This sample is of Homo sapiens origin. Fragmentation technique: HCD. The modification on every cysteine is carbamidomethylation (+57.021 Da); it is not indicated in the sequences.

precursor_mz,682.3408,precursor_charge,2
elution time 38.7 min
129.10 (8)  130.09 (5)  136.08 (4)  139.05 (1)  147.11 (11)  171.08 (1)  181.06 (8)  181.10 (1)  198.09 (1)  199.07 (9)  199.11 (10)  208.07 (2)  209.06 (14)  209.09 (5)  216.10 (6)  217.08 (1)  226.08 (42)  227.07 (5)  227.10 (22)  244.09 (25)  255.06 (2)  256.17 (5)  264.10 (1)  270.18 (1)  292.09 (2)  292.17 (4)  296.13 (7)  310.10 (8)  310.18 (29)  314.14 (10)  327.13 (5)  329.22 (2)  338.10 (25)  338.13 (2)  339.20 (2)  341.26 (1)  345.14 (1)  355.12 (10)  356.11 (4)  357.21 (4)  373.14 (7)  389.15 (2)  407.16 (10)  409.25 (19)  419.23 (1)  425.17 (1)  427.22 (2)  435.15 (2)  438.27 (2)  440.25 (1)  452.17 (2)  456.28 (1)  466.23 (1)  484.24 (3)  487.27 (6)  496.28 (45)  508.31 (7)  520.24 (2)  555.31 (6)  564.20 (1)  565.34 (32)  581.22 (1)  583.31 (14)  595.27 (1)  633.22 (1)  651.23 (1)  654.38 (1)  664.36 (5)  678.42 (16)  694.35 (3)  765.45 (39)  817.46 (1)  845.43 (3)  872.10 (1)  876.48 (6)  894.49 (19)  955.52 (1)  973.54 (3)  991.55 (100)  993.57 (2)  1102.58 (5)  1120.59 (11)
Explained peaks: 147.11 is y1 +K | 310.18 is y2 +Y | 409.25 is y3 +V | 508.31 is y4 +V | 565.34 is y5 +G | 678.42 is y6 +L | 765.45 is y7 +S | 894.49 is y8 +E | 991.55 is y9 +P | 496.28 is y9^2 | 1120.59 is y10 +E | 244.09 is b2 +EN | 373.14 is b3 +E | 129.10 is y1-H2O | 130.09 is y1-NH3 | 292.17 is y2-H2O | 876.48 is y8-H2O | 973.54 is y9-H2O | 487.27 is y9-H2O^2 | 1102.58 is y10-H2O | 226.08 is b2-H2O | 227.07 is b2-NH3 | 355.12 is b3-H2O | 356.11 is b3-NH3 | 452.17 is b4-H2O | 581.22 is b5-H2O | 216.10 is a2 | 345.14 is a3 | 199.07 is internal ES-H2O | 199.11 is internal EP-CO | 209.09 is internal EP-H2O | 217.08 is internal ES | 227.10 is internal EP | 256.17 is internal GVV | 270.18 is internal LGV | 296.13 is internal PES-H2O | 314.14 is internal PES | 357.21 is internal SLGV | 419.23 is internal GVVY | 427.22 is internal PESL | 484.24 is internal PESLG | 583.31 is internal PESLGV | 136.08 is immonium Y
Peptide call: ENEPESLGVVYK
Match probability: 99%
Modified residues: none
Neutral mass: 1362.667 Da